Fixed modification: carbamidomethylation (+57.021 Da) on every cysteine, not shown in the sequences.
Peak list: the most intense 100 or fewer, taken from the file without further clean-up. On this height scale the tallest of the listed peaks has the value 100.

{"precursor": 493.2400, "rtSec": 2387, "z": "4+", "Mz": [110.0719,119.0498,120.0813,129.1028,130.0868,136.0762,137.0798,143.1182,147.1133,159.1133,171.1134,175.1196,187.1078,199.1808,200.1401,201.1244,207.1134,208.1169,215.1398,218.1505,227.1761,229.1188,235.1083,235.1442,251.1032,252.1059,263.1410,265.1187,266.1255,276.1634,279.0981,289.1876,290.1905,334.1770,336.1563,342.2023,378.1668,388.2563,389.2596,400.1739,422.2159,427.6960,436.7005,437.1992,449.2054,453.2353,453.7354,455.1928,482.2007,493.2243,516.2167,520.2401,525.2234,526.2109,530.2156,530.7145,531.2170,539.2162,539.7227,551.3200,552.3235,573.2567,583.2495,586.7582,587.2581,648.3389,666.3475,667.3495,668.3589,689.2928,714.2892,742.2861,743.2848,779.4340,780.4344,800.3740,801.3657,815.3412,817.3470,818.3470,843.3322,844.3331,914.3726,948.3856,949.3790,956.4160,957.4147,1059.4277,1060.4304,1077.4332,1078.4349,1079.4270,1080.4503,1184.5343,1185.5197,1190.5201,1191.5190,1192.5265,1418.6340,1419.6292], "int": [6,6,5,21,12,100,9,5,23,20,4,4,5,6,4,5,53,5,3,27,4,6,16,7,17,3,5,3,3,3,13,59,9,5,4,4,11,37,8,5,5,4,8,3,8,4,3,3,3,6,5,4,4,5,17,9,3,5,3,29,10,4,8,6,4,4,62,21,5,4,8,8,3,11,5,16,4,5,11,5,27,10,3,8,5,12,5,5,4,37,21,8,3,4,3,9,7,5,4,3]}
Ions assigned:
147.11  y1 +K
218.15  y2 +A
289.19  y3 +A
388.26  y4 +V
551.32  y5 +Y
276.16  y5^2+
666.35  y6 +D
779.43  y7 +L
235.11  b2 +AY
336.16  b3 +T
689.29  b6 +SEH
817.35  b7 +Q
948.39  b8 +M
1077.43  b9 +E
539.22  b9^2+
1190.52  b10 +L
1418.63  b12 +LD
129.10  y1-H2O
130.09  y1-NH3
200.14  y2-H2O
201.12  y2-NH3
648.34  y6-H2O
400.17  b7-H2O^2+
1059.43  b9-H2O
530.22  b9-H2O^2+
586.76  b10-H2O^2+
207.11  a2
143.12  internal VA-CO
171.11  internal VA
199.18  internal LL-CO
227.18  internal LL
229.12  internal LD
235.14  internal YV-CO
251.10  internal DY-CO
263.14  internal YV
265.12  internal YT
266.13  internal HQ
279.10  internal DY
334.18  internal YVA
342.20  internal LLD
378.17  internal DYV
449.21  internal DYVA
455.19  internal TSEH
482.20  internal SEHQ
526.21  internal EHQM
110.07  H immonium
136.08  Y immonium
137.08  Y immonium isotope
208.12  a2 isotope
252.11  internal DY-CO isotope
290.19  y3 isotope
389.26  y4 isotope
530.71  b9-H2O^2+ isotope
531.22  b9-H2O^2+ 2nd isotope
539.72  b9^2+ isotope
552.32  y5 isotope
587.26  b10-H2O^2+ isotope
667.35  y6 isotope
668.36  y6 2nd isotope
780.43  y7 isotope
818.35  b7 isotope
1060.43  b9-H2O isotope
1078.43  b9 isotope
1191.52  b10 isotope
1192.53  b10 2nd isotope
1419.63  b12 isotope
Peptide: AYTSEHQMELLDYVAAK picked at isotope +1
Probability correct: 90%
Mods: none; Formula: C87H133N21O29S; From protein: Meiotic recombination protein DMC1/LIM15 homolog (DMC1, Q14565); Residues: 193-209; Order not shown by the fragments: A1-Y2, S4-H6

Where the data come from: Source species: Homo sapiens. Proteolytic enzyme: trypsin. Spectra were acquired by HCD fragmentation.